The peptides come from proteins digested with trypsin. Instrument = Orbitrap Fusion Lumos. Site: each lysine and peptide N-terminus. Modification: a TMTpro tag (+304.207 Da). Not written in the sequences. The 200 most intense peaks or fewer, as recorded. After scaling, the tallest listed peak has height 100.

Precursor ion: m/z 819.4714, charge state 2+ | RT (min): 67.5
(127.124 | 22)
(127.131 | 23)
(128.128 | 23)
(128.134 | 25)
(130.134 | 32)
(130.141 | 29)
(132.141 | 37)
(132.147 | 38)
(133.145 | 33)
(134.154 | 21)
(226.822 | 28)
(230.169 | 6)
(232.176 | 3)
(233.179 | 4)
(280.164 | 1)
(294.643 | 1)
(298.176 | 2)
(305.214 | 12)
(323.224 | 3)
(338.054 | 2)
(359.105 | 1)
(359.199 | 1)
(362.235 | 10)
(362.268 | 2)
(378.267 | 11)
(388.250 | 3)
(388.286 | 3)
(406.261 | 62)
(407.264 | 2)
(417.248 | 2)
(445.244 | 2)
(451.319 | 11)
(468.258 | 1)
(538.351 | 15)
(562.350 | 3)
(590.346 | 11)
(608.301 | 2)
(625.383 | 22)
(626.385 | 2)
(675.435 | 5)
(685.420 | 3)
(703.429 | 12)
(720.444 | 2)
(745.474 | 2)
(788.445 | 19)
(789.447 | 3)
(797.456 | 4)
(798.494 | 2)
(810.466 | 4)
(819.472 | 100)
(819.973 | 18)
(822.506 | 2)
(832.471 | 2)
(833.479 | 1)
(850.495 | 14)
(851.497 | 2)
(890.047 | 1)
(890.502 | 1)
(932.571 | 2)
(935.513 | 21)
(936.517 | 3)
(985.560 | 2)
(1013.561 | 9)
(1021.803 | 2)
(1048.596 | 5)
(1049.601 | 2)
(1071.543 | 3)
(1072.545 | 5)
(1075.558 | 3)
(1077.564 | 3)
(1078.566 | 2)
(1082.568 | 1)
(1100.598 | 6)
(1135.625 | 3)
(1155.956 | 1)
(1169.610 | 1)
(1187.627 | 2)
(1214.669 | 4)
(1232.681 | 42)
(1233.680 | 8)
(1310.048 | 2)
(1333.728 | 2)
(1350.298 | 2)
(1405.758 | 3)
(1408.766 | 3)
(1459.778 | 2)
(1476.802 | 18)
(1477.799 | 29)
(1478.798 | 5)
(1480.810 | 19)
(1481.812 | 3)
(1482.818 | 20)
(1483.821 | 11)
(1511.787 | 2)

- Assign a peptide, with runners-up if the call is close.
  TPSIFYSSK - very strong, 99%

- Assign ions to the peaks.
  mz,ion
451.32,y1
538.35,y2
625.38,y3
788.45,y4
935.51,y5
468.26,y5²⁺
1048.60,y6
1135.63,y7
1232.68,y8
406.26,b1
590.35,b3
703.43,b4
850.50,b5
1013.56,b6
1100.60,b7
1187.63,b8
1214.67,y8-H2O
685.42,b4-H2O
1169.61,b8-H2O
378.27,a1
562.35,a3
675.44,a4
822.51,a5
985.56,a6
810.47,precursor-H2O²⁺
819.47,precursor²⁺
280.16,internal-PSI-H2O
298.18,internal-PSI
445.24,internal-PSIF
305.21,tag ion
127.12,reporter
127.13,reporter
128.13,reporter
128.13,reporter
130.13,reporter
130.14,reporter
132.14,reporter
132.15,reporter
133.15,reporter
134.15,reporter
407.26,b1 iso1
626.39,y3 iso1
789.45,y4 iso1
819.97,precursor²⁺ iso1
851.50,b5 iso1
936.52,y5 iso1
1049.60,y6 iso1
1233.68,y8 iso1

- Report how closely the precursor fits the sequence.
  Compared with the calculated m/z (819.4734), the error amounts to -2.4 ppm.

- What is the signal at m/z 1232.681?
  The ion observed at m/z 1232.681 is y8. It represents the last 8 residues (PSIFYSSK), charge 1+.